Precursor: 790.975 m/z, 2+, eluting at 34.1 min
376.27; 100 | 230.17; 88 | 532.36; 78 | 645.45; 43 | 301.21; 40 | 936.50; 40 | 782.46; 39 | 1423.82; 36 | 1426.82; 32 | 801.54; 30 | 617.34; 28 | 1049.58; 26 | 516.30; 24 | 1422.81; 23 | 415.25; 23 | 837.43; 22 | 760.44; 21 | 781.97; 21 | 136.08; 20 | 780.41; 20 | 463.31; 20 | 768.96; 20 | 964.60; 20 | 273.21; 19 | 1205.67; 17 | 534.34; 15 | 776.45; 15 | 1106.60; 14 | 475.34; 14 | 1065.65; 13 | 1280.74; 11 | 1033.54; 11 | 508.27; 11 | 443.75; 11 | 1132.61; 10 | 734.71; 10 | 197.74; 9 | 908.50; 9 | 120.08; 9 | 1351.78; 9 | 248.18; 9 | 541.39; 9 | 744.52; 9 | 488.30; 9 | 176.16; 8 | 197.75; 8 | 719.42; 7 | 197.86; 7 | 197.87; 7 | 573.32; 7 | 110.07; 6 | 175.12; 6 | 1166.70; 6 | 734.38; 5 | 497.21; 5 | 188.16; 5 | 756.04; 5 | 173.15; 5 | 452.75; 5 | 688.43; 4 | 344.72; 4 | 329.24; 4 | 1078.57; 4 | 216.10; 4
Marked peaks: {"y1 +K(tmt)": 376.27, "y2 +V": 475.34, "y3 +G": 532.36, "y4 +I": 645.45, "y5 +V": 744.52, "y6 +G": 801.54, "y7 +Y": 964.60, "y8 +T": 1065.65, "y9 +T": 1166.70, "y10 +N": 1280.74, "b1 +(tmt)-A": 301.21, "b2 +N": 415.25, "b3 +T": 516.30, "b4 +T": 617.34, "b5 +Y": 780.41, "b6 +G": 837.43, "b7 +V": 936.50, "b8 +I": 1049.58, "b9 +G": 1106.60, "b10 +V": 1205.67, "a1": 273.21, "a3": 488.30, "a7": 908.50, "p-H2O^2+": 781.97, "p-NH3^2+": 782.46, "internal NT": 216.10, "immonium Y": 136.08, "cleaved tag": 230.17}
Plausible peptides:
1) (tmt)-ANTTYGVIGVK(tmt), probability 0.99
PTMs: a TMT 6/10/11-plex tag on the N-terminus and a TMT 6/10/11-plex tag on K11
Cleavages seen: 10 of 10
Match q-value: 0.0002
Protein: Small ribosomal subunit protein uS3 (rpsC, A0A6P1ZF95)
Organism: Oceanidesulfovibrio marinus

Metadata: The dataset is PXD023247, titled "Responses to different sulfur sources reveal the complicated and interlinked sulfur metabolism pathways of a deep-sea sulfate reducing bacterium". The biological material was derived from Oceanidesulfovibrio marinus. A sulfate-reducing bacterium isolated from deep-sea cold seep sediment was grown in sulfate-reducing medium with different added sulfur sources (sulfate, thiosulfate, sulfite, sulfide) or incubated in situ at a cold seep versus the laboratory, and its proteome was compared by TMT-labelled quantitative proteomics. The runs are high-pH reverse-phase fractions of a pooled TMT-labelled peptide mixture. Sample details: run type: fraction series; strain: CS1; material: cells. Proteins were digested with trypsin. Fragmentation by HCD; spectra measured on Q Exactive Plus.